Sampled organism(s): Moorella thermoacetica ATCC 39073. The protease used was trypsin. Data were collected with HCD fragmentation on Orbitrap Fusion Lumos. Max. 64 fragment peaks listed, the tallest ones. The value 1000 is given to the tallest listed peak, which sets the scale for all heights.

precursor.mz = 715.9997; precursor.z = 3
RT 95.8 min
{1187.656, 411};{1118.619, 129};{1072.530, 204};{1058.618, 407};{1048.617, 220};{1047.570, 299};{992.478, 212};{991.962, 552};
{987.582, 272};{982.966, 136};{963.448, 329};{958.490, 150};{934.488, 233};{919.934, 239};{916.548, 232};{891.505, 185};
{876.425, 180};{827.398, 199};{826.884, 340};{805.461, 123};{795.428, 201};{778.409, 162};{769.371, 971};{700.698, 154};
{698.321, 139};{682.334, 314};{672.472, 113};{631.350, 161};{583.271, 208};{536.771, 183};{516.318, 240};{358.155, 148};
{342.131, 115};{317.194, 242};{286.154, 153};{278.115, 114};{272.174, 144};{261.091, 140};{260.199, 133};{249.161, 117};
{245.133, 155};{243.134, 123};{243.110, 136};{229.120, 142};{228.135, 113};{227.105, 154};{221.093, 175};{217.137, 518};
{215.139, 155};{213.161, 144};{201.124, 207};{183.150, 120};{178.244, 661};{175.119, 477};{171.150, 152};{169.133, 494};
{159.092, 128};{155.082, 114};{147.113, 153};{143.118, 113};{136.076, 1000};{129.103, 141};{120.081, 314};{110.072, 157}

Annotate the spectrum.
| m/z | ion |
|---|---|
| 175.119 | y1 |
| 516.318 | y4 |
| 778.409 | y6 |
| 891.505 | y7 |
| 769.371 | y12²⁺ |
| 826.884 | y13²⁺ |
| 876.425 | y14²⁺ |
| 919.934 | y15²⁺ |
| 963.448 | y16²⁺ |
| 991.962 | y17²⁺ |
| 221.093 | b2 |
| 286.154 | y2-H2O |
| 982.966 | y17-H2O²⁺ |
| 120.081 | imm. F |
| 136.076 | imm. Y |

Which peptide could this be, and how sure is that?
YGSSVN(deam)MRDEDLFDVIER
Certainty: 0.99

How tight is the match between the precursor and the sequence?
The deviation from the calculated m/z of 715.9968 is +4.1 ppm.

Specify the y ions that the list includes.
y1, y4, y6, y7, y12, y13, y14, y15, y16 and y17.

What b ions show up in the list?
b2.

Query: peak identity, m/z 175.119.
m/z 175.119, ion y1, the last residue (R), charge 1+.